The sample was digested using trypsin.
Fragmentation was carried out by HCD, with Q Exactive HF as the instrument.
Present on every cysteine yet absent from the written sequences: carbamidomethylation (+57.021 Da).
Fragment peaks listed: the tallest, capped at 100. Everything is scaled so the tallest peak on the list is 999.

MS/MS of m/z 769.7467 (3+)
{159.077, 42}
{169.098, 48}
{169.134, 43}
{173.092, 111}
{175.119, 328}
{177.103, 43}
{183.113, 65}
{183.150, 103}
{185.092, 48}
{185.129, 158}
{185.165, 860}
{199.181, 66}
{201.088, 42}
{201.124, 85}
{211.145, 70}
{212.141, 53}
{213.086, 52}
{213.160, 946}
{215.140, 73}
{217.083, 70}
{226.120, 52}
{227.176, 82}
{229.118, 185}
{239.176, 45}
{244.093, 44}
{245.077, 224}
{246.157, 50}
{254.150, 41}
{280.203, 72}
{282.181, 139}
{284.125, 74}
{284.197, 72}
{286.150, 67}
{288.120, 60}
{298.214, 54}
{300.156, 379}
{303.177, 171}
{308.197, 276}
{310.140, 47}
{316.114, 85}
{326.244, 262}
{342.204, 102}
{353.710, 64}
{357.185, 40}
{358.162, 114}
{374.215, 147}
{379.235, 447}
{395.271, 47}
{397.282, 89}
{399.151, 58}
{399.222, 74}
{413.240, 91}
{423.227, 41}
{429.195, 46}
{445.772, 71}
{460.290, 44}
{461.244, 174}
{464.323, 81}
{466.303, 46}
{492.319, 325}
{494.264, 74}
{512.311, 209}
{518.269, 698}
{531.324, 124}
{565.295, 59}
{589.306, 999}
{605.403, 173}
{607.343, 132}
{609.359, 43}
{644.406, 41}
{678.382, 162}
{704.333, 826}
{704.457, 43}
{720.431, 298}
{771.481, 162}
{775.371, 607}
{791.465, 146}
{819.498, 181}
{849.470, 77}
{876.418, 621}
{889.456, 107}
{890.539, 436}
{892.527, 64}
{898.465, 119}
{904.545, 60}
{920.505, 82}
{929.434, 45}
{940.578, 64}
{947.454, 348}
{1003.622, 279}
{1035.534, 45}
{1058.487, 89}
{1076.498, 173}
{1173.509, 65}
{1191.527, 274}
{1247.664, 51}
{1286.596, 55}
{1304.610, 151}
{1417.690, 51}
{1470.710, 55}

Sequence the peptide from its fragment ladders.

The precursor at m/z 769.7467, charge 3+, has a neutral mass of 2306.218 Da.

y series read C-terminus first; origin at water plus a proton (19.018):
y1 175.119: +156.101 = R
y2 246.157: +71.038 = A
y3 303.177: +57.020 = G
y4 374.215: +71.038 = A
y5 461.244: +87.029 = S
y6 518.269: +57.025 = G
y7 589.306: +71.037 = A
y8 704.333: +115.027 = D
y9 775.371: +71.038 = A
y10 876.418: +101.047 = T
y11 947.454: +71.036 = A
y12 1076.498: +129.044 = E
y13 1191.527: +115.029 = D
y14 1304.610: +113.083 = L/I
y15 1417.690: +113.080 = L/I
The gap from the last y ion to the whole peptide (MH+) is 889.54, which corresponds to an open gap

Start at 1.007 (a proton) and follow the b series from the N-terminus:
b2 213.160: +212.153 = a gap that may be L/I + V (this step gives no order)
b3 326.244: +113.084 = L/I
b4 397.282: +71.038 = A
b5 512.311: +115.029 = D
b6 609.359: +97.048 = P
b8 819.498: +210.139 = a gap that may be L/I + P (this step gives no order)
b9 890.539: +71.041 = A
b10 1003.622: +113.083 = L/I

What the steps support is [212.153 Da]LADP[210.139 Da]ALLDEATADAGSAGAR; they leave the rest open. L is written for L/I.

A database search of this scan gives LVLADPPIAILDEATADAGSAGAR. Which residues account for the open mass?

- LV: calculated 212.152, observed 212.153
- PI: calculated 210.137, observed 210.139
The peptide's calculated mass is 2306.212 Da.

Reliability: very strong, 99%
Peak annotations:
589.306	y_7
213.160	b_2
185.165	a_2
704.333	y_8
518.269	y_6
876.418	y_10
775.371	y_9
379.235	int PPIA
890.539	b_9
300.156	int LAD
947.454	y_11
175.119	y_1
492.319	int PPIAI
1003.622	b_10
308.197	int PPI
1191.527	y_13
326.244	b_3
245.077	int DE
512.311	b_5
229.118	int LD
819.498	b_8
461.244	y_5
605.403	int PPIAIL
1076.498	y_12
303.177	y_3
185.129	int LA
1304.610	y_14
374.215	y_4
282.181	int PIA
898.465	y_19++
358.162	int LDE
173.092	int AT
889.456	y_19-H2O++
183.150	int PI-CO
342.204	int ILD
413.240	int AILD
397.282	b_4
1058.487	y_12-H2O
201.124	int LD-CO
316.114	int DEA
227.176	int IL
284.125	int ADP
399.222	int VLAD
284.197	int VLA
211.145	int PI
217.083	int DE-CO
286.150	y_3-NH3
199.181	int IL-CO
1173.509	y_13-H2O
288.120	int TAD
1286.596	y_14-H2O
1470.710	y_16-H2O
298.214	int IAI
213.086	int DP
1417.690	y_15
246.157	y_2
185.092	int DP-CO
310.140	int DPP
244.093	int DAG
609.359	b_6
201.088	int EA
159.077	int SA
423.227	int DPPI
357.185	y_4-NH3